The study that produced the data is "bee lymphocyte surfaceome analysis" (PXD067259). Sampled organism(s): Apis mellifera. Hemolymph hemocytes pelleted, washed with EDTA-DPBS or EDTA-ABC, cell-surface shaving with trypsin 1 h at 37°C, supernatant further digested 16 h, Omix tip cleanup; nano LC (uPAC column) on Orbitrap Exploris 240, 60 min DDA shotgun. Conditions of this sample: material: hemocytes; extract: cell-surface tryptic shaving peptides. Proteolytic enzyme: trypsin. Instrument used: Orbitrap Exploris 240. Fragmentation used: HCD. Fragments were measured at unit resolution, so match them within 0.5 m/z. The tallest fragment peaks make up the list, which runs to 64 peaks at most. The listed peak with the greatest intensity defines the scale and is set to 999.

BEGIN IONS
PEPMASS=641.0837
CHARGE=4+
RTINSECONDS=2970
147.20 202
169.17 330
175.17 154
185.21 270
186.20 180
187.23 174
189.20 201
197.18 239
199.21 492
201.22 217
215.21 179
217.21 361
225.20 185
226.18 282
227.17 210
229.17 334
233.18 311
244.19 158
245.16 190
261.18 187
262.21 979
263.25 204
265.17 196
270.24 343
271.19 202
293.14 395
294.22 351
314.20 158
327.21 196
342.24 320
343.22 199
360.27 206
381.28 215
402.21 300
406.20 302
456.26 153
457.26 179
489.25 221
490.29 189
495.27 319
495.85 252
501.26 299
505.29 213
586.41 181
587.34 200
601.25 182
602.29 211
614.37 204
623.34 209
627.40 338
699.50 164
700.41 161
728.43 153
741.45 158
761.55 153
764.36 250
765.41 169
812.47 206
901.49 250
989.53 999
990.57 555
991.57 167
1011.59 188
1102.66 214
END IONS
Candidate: DTQGVIFPPVYEILPQHHLDSR [0.99]
Elemental formula: C117H177N31O34
Calculated monoisotopic mass: 2560.3074 Da
Mass error: -0.7 ppm
Matched intensity: 39%
Cleavages seen: 11 of 21
Source protein: Hexamerin 110 (hex110, A7XZB1)
Observed mass: 2560.306 Da
Specificity: one end was not made by the enzyme
Order taken from the database: D1-T2, Q3-G4, F7-I13, P15-Q16, L19-D20
Assignments:
ion	m/z
y1	175.17
y2	262.21
y4	490.29
y5	627.40
y5^2+	314.20
y6	764.36
y8	989.53
y8^2+	495.27
y9	1102.66
b2	217.21
b4	402.21
b5	501.26
b6	614.37
y2-H2O	244.19
y2-NH3	245.16
b3-H2O	327.21
a6	586.41
a2 or y3^2+	189.20
b7 or b20-H2O^3+	761.55
y8 isotope	990.57